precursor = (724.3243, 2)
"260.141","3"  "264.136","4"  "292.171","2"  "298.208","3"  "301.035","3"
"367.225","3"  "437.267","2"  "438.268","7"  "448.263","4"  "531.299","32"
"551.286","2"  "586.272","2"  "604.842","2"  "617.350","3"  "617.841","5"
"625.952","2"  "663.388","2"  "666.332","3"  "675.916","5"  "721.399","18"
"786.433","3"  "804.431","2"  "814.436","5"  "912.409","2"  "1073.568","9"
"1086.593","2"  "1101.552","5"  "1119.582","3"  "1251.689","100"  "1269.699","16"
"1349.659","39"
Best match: R(+6)EGVT(ph)PWAS(ph)FK(+4)
Assignment confidence: almost certain, 99%
Modifications: a heavy SILAC label on R1, phosphorylation on T5, phosphorylation on S9 and a SILAC label on K11
Error: -0.2 ppm
Intensity explained: 26%
Cleavages seen: 4 of 10
From protein: A-kinase anchor protein 12 (AKAP12, Q02952)
Residues: 604-614
Taxon: Homo sapiens
Measured neutral mass: 1446.634 Da
Marked peaks: b5-H3PO4 at 531.299 | y6-H3PO4 at 721.399 | y4-H3PO4 at 438.268 | b7-H3PO4 at 814.436 | b4 at 448.263 | y3-H3PO4 at 367.225 | y2 at 298.208 | b2 at 292.171 | b7 at 912.409

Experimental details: Source species: Homo sapiens. Digestion: trypsin. Mass spectrometer used: Q Exactive HF-X. The peak lists were processed by MaxQuant, which moves fragments of known charge to their 1+ m/z.